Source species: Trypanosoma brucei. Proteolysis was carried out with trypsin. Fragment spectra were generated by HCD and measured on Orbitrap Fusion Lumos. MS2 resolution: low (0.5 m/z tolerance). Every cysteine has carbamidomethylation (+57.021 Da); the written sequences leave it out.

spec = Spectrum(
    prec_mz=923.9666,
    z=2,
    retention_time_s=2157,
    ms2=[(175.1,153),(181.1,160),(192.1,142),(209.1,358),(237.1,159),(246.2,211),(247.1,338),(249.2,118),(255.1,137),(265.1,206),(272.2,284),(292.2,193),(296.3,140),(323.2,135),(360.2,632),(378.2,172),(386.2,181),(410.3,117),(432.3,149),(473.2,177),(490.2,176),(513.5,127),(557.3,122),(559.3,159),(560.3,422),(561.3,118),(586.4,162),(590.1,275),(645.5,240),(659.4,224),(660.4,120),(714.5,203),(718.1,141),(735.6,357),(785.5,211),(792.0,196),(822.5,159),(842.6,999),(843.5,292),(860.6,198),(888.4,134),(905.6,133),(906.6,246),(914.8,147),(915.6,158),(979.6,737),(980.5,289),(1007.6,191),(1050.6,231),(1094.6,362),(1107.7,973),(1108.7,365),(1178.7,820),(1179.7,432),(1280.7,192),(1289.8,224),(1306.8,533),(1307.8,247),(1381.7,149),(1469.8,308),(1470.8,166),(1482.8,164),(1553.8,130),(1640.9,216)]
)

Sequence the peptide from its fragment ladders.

For precursor m/z 923.9666 and charge 2+: neutral mass 1845.919 Da.

y ions: C-terminus first, starting mass water plus a proton (19.018):
y1 175.1: +156.1 = R
y2 272.2: +97.1 = P
y3 386.2: +114.0 = N
y4 473.2: +87.0 = S
y5 586.4: +113.2 = L/I
y6 714.5: +128.1 = K/Q
y7 785.5: +71.0 = A
y8 842.6: +57.1 = G
y9 979.6: +137.0 = H
y10 1050.6: +71.0 = A
y11 1107.7: +57.1 = G
y12 1178.7: +71.0 = A
y13 1306.8: +128.1 = K/Q
y14 1469.8: +163.0 = Y
Last y ion to whole peptide (MH+): 377.1 = a stretch that the mass alone does not identify

b series | from N-terminus | start H+ (1.007):
b2 265.1: +264.1 = a gap (could be T + Y, in either order)
b3 378.2: +113.1 = L/I

Result: [264.1 Da]LY(K/Q)AGAHGA(K/Q)LSNPR, incomplete where a mass is shown. Mass does not tell L from I, so L stands for either.

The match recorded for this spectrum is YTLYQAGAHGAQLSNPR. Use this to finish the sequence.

The gap of 264.1 is YT, calculated 264.111.
The whole peptide comes to 1845.912 Da, against 1845.919 measured.

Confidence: 0.99
Fragment ions: y1 = 175.1, y2 = 272.2, y3 = 386.2, y4 = 473.2, y5 = 586.4, y6 = 714.5, y7 = 785.5, y8 = 842.6, y9 = 979.6, y10 = 1050.6, y11 = 1107.7, y12 = 1178.7, y12++ = 590.1, y13 = 1306.8, y14 = 1469.8, y14++ = 735.6, y15++ = 792.0, b2 = 265.1, b3 = 378.2, y13-NH3 = 1289.8, b3-H2O = 360.2, a2 = 237.1, parent-H2O++ = 914.8, y8 isotope = 843.5, y9 isotope = 980.5, y11 isotope = 1108.7, y12 isotope = 1179.7, y13 isotope = 1307.8, y14 isotope = 1470.8